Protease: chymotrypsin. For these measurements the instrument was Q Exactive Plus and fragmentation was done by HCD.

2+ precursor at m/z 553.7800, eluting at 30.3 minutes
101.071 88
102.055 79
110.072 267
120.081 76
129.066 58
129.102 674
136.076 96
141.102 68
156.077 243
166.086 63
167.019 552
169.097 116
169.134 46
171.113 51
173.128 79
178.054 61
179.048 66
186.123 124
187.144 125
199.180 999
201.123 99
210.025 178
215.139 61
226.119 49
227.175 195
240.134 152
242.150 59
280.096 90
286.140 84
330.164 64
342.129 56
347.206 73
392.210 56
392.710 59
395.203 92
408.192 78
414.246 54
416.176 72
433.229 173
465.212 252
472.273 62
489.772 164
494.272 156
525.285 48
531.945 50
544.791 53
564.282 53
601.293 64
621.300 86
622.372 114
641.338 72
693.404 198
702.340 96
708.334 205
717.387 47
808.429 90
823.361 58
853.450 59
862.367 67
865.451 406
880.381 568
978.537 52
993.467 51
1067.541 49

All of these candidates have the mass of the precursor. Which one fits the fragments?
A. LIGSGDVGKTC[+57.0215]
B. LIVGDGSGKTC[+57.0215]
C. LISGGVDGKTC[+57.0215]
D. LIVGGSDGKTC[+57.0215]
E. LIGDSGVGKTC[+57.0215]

The answer is E.

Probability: 99%
Fragment ions: 179.05 = y(1); 199.18 = a(2); 227.18 = b(2); 280.10 = y(2); 286.14 = int IGD; 408.19 = y(3); 465.21 = y(4); 564.28 = y(5); 621.30 = y(6); 708.33 = y(7); 823.36 = y(8); 862.37 = y(9)-H2O; 880.38 = y(9); 993.47 = y(10)